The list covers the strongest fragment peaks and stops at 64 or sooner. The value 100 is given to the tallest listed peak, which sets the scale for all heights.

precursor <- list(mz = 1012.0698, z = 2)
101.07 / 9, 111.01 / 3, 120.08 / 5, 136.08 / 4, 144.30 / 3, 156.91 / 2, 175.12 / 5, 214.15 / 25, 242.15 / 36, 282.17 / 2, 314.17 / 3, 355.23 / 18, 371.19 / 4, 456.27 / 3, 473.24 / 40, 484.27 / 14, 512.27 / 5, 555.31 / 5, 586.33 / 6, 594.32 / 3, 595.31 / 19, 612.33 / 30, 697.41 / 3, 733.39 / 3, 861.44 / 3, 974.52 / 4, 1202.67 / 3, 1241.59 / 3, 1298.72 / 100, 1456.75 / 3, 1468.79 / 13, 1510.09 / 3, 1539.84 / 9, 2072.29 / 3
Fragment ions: 175.12 y1 +R | 473.24 y5 | 586.33 y6 +L | 733.39 y7 +F | 861.44 y8 +Q | 974.52 y9 +I | 1298.72 y13 | 1539.84 y16 +AGL | 242.15 b2 +[Carbamidomethyl]-AL | 355.23 b3 +L | 484.27 b4 +E | 555.31 b5 +A | 612.33 b6 +G | 697.41 y14-H2O++ | 594.32 b6-H2O | 101.07 a1 | 214.15 a2 | 456.27 a4 | 314.17 internal LEA | 371.19 internal LEAG | 120.08 imm F
Call: [Carbamidomethyl]-ALLEAGLPAGVIQFLPGSGR (70%)
Precursor neutral mass: 2022.125 Da

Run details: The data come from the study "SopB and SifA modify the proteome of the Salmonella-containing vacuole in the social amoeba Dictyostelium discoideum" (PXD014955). Species listed for the study: Dictyostelium discoideum and Salmonella enterica subsp. enterica serovar Typhimurium str. 14028S. Sample details: fraction: gel slice 5. The digesting enzyme was trypsin. The measurements used Q Exactive as the mass spectrometer and HCD for fragmentation.